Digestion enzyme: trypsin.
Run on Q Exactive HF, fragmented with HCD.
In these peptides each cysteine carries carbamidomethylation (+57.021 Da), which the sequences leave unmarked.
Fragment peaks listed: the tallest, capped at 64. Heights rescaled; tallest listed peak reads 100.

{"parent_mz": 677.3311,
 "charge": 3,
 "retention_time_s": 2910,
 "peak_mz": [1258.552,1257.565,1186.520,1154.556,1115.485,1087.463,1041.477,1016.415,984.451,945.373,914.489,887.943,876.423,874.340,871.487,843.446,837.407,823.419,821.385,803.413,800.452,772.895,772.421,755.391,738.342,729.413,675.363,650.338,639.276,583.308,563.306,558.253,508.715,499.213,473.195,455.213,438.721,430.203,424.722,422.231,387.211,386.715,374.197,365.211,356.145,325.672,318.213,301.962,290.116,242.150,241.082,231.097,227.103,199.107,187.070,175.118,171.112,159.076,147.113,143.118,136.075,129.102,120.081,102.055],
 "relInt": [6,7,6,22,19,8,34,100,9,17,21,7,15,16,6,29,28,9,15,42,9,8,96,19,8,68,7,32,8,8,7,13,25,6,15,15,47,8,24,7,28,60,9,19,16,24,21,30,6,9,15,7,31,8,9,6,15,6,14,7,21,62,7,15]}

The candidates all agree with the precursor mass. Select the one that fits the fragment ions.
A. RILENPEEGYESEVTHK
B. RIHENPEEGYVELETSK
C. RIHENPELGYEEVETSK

C, i.e. RIHENPELGYEEVETSK. b and y ions with a match: 1 for A, 7 for B and 11 for C.

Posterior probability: 0.99
Peak annotations:
| m/z | ion |
|---|---|
| 102.055 | E immonium |
| 129.102 | y1-H2O |
| 136.075 | Y immonium |
| 147.113 | y1 |
| 325.672 | b5^2 |
| 374.197 | b6^2 |
| 430.203 | b7-NH3^2 |
| 438.721 | b7^2 |
| 563.306 | y5 |
| 650.338 | b5 |
| 821.385 | y7 |
| 876.423 | b7 |
| 984.451 | y8 |
| 1041.477 | y9 |
| 1154.556 | y10 |